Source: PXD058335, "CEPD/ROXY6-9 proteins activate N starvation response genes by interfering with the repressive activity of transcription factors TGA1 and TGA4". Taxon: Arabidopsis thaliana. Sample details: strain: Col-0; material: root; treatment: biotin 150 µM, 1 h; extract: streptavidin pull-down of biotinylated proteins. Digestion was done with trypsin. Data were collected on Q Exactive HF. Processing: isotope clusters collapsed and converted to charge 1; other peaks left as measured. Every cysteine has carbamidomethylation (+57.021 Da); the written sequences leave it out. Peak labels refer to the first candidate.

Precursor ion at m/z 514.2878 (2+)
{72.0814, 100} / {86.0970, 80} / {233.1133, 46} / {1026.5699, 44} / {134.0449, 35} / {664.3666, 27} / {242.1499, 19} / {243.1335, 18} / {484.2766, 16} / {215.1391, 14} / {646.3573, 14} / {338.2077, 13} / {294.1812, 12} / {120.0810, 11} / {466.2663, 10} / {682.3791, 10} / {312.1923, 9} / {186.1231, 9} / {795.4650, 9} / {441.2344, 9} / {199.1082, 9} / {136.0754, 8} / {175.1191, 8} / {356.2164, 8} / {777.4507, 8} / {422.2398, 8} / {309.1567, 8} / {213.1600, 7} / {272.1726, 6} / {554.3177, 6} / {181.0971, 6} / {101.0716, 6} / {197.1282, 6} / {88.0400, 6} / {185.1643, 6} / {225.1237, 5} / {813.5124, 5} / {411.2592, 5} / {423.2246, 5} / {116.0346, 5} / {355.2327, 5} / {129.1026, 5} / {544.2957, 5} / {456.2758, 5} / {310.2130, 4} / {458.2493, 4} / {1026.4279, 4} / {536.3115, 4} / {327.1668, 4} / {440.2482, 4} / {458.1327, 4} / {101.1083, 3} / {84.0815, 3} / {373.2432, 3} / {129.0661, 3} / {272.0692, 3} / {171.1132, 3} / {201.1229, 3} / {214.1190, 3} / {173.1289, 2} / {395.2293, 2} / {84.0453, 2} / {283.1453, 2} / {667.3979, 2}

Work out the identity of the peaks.
- immonium V, 72.0814
- immonium E-H2O, 84.0453
- immonium L/I, 86.0970
- immonium D, 88.0400
- immonium Q, 101.0716
- y1-H2O, 116.0346
- y1, 134.0449
- internal PT-CO, 171.1132
- internal PT-H2O, 181.0971
- internal IV-CO, 185.1643
- internal PT, 199.1082
- internal IV, 213.1600
- a2, 215.1391
- b2-H2O, 225.1237
- y2, 233.1133
- internal IQ, 242.1499
- b2, 243.1335
- internal PTI-H2O, 294.1812
- internal QPT-H2O, 309.1567
- internal PTI, 312.1923
- internal QPT, 327.1668
- b3-H2O, 338.2077
- internal IIQ, 355.2327
- b3, 356.2164
- internal PTIV, 411.2592
- internal IQPT, 440.2482
- b4-H2O, 466.2663
- b4, 484.2766
- y5, 544.2957
- b6-H2O, 664.3666
- b6, 682.3791
- b7-H2O, 777.4507
- b7, 795.4650

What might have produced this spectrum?
  EIIQPTIVD - 99%

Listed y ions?
y1, y2 and y5.

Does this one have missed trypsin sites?
Missed cleavages: none.